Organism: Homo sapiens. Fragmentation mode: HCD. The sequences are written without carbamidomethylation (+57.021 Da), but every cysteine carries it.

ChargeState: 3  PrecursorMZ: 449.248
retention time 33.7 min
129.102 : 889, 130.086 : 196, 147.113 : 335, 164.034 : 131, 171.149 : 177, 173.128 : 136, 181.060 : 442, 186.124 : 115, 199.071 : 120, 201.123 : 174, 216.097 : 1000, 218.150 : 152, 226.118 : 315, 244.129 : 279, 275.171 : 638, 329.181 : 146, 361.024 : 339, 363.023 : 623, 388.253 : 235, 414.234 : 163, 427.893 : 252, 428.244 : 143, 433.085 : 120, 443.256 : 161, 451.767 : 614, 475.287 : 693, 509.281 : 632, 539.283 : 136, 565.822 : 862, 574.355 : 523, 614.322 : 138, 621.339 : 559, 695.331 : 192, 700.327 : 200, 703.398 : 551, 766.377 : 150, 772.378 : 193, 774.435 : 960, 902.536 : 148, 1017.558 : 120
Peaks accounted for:
| m/z | ion |
|---|---|
| 147.113 | y1+ +K |
| 218.150 | y2+ +A |
| 275.171 | y3+ +G |
| 388.253 | y4+ +I |
| 475.287 | y5+ +S |
| 574.355 | y6+ +V |
| 703.398 | y7+ +E |
| 774.435 | y8+ +A |
| 902.536 | y9+ +K |
| 451.767 | y9++ |
| 1017.558 | y10+ +D |
| 509.281 | y10++ |
| 565.822 | y11++ +I |
| 216.097 | b2+ +SQ |
| 329.181 | b3+ +I |
| 772.378 | b7+ |
| 129.102 | y1-H2O+ |
| 130.086 | y1-NH3+ |
| 201.123 | y2-NH3+ |
| 443.256 | y9-NH3++ |
| 621.339 | y12-NH3++ |
| 199.071 | b2-NH3+ |
| 244.129 | int DK |
Leading candidate: SQIDKAEVSIGAK
Est. probability: 99%
Modifications: none; Elemental formula: C57H100N16O21; Intensity explained: 73%; Bond coverage: 11 of 12; Source protein: Chondroitin sulfate N-acetylgalactosaminyltransferase 2 (CSGALNACT2, Q8N6G5); Species: Homo sapiens; Observed mass: 1344.722 Da; Residues whose order the peaks leave open: S1-Q2